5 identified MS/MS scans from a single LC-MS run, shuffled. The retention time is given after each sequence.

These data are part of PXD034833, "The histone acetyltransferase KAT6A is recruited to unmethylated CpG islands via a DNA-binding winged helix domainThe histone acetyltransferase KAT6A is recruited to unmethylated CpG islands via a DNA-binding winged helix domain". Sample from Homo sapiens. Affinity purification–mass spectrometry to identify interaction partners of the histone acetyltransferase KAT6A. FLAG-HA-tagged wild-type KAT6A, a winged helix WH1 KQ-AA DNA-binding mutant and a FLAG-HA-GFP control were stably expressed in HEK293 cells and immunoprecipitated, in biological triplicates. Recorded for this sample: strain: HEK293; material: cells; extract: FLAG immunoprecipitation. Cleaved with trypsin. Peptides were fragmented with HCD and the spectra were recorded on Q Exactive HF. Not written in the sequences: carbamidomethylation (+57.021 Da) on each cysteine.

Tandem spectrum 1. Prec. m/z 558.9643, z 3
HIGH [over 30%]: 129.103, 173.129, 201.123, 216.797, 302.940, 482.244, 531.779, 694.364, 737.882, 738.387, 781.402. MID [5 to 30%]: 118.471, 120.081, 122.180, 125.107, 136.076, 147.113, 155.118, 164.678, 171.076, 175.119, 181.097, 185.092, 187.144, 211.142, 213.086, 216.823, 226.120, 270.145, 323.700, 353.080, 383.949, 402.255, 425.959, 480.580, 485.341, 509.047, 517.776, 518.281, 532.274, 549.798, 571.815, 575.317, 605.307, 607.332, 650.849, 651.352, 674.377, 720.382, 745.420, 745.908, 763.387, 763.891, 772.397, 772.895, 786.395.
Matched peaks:
175.12 → y1+ +R
402.26 → y3+ +RA
571.82 → y10++
607.33 → y11++ +A
650.85 → y12++ +S
694.36 → y13++ +S
737.88 → y14++ +S
781.40 → y15++ +S
201.12 → b2+ +LS
772.40 → y15-H2O++
772.90 → y15-NH3++
270.15 → b3-H2O+
173.13 → a2+
185.09 → int SP
213.09 → int PD
651.35 → y12++ 13C
738.39 → y14++ 13C
Best candidate: LSSSSATLLNSPDRAR
Match confidence: 99%
Alternative assignments: none
Retention time: 43.8 min

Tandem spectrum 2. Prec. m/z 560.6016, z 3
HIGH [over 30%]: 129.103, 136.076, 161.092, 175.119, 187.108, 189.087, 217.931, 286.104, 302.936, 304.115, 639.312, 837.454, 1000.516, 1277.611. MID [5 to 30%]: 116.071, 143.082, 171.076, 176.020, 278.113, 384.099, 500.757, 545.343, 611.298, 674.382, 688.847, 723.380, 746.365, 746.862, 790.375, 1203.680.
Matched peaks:
175.12 → y1+ +R
545.34 → y4+ +KIE
674.38 → y5+ +E
837.45 → y6+ +Y
1000.52 → y7+ +Y
500.76 → y7++
1277.61 → y10+ +GGY
639.31 → y10++
688.85 → y11++ +V
746.37 → y12++ +D
189.09 → b2+ +TS
304.12 → b3+ +D
171.08 → b2-H2O+
286.10 → b3-H2O+
161.09 → a2+
278.11 → int GGY
136.08 → Imm-Y
746.86 → y12++ 13C
Best candidate: TSDVGGYYYEKIER
Match confidence: 99%
Alternative assignments: none
Retention time: 49.7 min

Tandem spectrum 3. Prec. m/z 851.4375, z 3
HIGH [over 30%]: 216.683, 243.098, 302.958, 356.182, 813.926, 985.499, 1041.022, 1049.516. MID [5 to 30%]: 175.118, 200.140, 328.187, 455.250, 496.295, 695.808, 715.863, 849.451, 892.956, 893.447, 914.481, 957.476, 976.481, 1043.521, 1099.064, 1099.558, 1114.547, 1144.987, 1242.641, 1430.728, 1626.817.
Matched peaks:
175.12 → y1+ +R
496.30 → y4+ +ALH
914.48 → y8+
1043.52 → y9+ +E
1114.55 → y10+ +A
1242.64 → y11+ +K
1430.73 → y13+ +GM
715.86 → y13++
1626.82 → y15+ +PV
813.93 → y15++
849.45 → y16++ +A
892.96 → y17++ +S
985.50 → y19++ +GQ
1049.52 → y20++ +Q
1099.06 → y21++ +V
243.10 → b2+ +(ac)-AE
356.18 → b3+ +L
455.25 → b4+ +V
976.48 → y19-H2O++
1041.02 → y20-NH3++
328.19 → a3+
200.14 → int KA
1099.56 → y21++ 13C
Best candidate: (ac)-AELVQGQSAPVGMKAEGFVDALHR
Match confidence: 99%
Alternative assignments: none
Retention time: 68.8 min

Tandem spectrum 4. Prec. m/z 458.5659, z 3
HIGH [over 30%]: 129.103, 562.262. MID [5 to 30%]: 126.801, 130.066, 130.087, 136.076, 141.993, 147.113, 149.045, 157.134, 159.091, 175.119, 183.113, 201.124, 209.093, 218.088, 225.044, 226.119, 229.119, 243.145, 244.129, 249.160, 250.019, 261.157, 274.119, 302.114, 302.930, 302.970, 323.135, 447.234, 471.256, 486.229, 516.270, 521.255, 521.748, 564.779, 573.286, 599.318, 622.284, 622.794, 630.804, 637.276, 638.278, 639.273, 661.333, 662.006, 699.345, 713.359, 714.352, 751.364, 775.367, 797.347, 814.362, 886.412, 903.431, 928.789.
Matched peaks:
147.11 → y1+ +K
261.16 → y2+ +N
447.23 → y3+ +W
562.26 → y4+ +D
661.33 → y5+ +V
775.37 → y6+ +N
903.43 → y7+ +Q
516.27 → y8++ +K
573.29 → y9++ +N
630.80 → y10++ +D
229.12 → b2+ +LD
471.26 → b4+ +NK
599.32 → b5+ +Q
713.36 → b6+ +N
129.10 → y1-H2O+
130.09 → y1-NH3+
243.15 → y2-H2O+
244.13 → y2-NH3+
886.41 → y7-NH3+
564.78 → y9-NH3++
622.28 → y10-NH3++
201.12 → a2+
274.12 → int DW-CO
302.11 → int DW
486.23 → int DNKQ
159.09 → Imm-W
Best candidate: LDNKQNVDWNK
Match confidence: 99%
Alternative assignments: none
Retention time: 35.9 min

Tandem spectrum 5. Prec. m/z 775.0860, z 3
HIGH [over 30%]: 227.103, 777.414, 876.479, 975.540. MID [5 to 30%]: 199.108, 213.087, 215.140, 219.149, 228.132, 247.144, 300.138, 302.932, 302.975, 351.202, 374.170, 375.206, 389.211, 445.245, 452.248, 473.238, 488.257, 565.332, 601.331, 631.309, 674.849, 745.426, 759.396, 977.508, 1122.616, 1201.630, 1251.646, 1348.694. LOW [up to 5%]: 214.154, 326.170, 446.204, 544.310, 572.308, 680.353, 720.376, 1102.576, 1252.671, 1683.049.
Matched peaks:
351.20 → y3+ +GFK
452.25 → y4+ +T
565.33 → y5+ +L
680.35 → y6+ +D
777.41 → y7+ +P
389.21 → y7++
1122.62 → y10+ +FVV
1251.65 → y11+ +E
247.14 → b2+ +FV
375.21 → b3+ +Q
745.43 → b6+ +IKE
876.48 → b7+ +M
975.54 → b8+ +V
1201.63 → b10+ +PE
1348.69 → b11+ +F
674.85 → b11++
759.40 → y7-H2O+
219.15 → a2+
199.11 → int PE-CO
213.09 → int PD
215.14 → int LT
227.10 → int PE
228.13 → int VQ
326.17 → int VPE
374.17 → int PEF
473.24 → int VPEF
488.26 → int KEMV
572.31 → int PEFVV
631.31 → int PDLTGF
Best candidate: FVQIKEMVPEFVVPDLTGFK
Match confidence: 99%
Alternative assignments: none
Retention time: 75.1 min